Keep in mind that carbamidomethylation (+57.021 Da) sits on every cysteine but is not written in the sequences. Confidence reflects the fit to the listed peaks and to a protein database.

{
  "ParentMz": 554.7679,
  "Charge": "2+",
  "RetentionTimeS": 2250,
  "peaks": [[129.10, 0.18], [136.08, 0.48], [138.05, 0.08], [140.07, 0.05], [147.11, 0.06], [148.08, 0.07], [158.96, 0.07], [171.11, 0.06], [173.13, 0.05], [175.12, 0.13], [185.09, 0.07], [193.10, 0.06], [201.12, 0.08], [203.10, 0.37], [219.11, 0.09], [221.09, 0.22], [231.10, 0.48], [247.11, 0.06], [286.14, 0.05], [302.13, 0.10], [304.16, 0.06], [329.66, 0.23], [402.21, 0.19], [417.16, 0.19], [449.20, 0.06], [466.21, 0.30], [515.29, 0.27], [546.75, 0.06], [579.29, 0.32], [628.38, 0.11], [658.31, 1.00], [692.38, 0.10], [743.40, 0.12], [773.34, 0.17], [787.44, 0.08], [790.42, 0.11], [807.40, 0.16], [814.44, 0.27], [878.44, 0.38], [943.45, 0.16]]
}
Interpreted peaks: 175.12 [y1 +R], 466.21 [y4 +GSM(+15.99)], 579.29 [y5 +I], 692.38 [y6 +I], 807.40 [y7 +D], 878.44 [y8 +A], 231.10 [b2 +TE], 302.13 [b3 +A], 417.16 [b4 +D], 402.21 [y4-CH4SO], 515.29 [y5-CH4SO], 628.38 [y6-CH4SO], 743.40 [y7-CH4SO], 814.44 [y8-CH4SO], 203.10 [a2]
Possible sequences: {"TEADIIGSM(+15.99)R": "near certain"}
Matched intensity: 49%
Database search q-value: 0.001
Neutral mass: 1107.521 Da
Specificity: one end was not made by the enzyme
Order taken from the database: T1-E2, G7-M9

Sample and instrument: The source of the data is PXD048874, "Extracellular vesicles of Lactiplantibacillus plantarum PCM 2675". Enzyme: trypsin. Mass spectrometer: Q Exactive HF.